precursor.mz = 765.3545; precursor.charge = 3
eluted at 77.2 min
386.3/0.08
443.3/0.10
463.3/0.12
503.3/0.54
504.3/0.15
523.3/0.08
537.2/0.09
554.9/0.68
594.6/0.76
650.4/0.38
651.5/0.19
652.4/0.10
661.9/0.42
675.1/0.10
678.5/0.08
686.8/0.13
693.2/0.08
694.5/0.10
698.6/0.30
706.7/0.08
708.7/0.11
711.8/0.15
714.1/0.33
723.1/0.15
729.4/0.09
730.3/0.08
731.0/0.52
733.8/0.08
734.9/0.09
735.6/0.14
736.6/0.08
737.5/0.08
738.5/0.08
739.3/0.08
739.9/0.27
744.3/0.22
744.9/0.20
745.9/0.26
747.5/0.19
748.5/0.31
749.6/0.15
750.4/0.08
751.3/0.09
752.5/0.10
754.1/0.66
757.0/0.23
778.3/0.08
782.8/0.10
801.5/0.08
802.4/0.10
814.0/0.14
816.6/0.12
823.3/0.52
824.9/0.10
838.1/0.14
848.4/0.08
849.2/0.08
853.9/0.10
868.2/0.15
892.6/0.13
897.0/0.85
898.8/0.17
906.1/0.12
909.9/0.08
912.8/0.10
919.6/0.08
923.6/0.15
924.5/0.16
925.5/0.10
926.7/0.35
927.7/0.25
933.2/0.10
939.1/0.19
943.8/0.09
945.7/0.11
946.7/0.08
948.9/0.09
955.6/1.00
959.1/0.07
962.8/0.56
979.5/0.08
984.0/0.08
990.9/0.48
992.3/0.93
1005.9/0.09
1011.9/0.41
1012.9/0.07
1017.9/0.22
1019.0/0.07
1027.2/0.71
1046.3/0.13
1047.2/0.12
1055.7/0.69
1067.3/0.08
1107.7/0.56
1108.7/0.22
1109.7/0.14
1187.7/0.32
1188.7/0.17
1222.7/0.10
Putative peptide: [+57.0215]-GKEAPFTHFDPSC[+57.0215]LFPAC[+57.0215]R
Match probability: 15%
Not ruled out: GK[+57.0215]EAPFTHFDPSC[+57.0215]LFPAC[+57.0215]R, probability 15%; GKE[+57.0215]APFTHFDPSC[+57.0215]LFPAC[+57.0215]R, probability 10%
Localization is not certain.
Observed mass: 2293.042 Da
Interpreted peaks (top candidate): 443.3 (b4) | 463.3 (b8++) | 503.3 (y4) | 504.3 (y4 13C) | 523.3 (b5-NH3) | 594.6 (b10++) | 650.4 (y5) | 651.5 (y5 13C) | 754.1 (y12++) | 823.3 (b14++) | 923.6 (y7) | 926.7 (y15++) | 1107.7 (y9) | 1108.7 (y9 13C) | 1187.7 (b10) | 1188.7 (b10 13C) | 1222.7 (y10)

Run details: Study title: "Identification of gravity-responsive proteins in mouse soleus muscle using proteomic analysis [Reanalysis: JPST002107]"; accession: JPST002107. Species: Mus musculus. Sample details: strain: C57BL/6J; material: soleus muscle; treatment: hypergravity. Cleaved with trypsin. MS used: LTQ Orbitrap Elite. Low-resolution MS/MS; allow 0.5 m/z on fragment masses.